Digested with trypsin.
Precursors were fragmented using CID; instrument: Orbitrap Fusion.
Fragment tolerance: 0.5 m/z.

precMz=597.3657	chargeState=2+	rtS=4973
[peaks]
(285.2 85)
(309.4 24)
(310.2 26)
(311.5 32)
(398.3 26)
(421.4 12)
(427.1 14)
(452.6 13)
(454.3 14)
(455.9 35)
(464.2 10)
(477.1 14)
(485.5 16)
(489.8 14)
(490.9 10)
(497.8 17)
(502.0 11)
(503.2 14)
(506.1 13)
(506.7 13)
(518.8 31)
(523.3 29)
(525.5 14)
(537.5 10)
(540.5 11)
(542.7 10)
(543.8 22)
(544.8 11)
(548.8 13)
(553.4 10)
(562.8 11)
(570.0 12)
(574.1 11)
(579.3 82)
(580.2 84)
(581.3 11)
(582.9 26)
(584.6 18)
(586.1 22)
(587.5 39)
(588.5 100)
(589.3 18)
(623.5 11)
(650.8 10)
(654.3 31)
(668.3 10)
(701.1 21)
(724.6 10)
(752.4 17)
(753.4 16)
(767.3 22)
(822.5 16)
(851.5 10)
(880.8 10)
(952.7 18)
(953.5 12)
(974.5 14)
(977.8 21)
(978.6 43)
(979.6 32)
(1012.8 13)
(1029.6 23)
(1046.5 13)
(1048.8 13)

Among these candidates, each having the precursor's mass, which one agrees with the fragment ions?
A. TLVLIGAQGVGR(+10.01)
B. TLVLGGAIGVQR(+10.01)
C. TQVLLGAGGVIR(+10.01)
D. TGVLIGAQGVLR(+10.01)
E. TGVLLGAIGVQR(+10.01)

TLVLIGAQGVGR(+10.01), choice A. Counting the matched b and y ions gives 9 for A, 4 for B, 2 for C, 2 for D and 1 for E.

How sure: very high, 99%
Assignments:
mz,ion
398.3,y4
654.3,y7
767.3,y8
979.6,y10
427.1,b4
540.5,b5
668.3,b7
952.7,b10
588.5,prec-H2O 2+
953.5,b10 isotope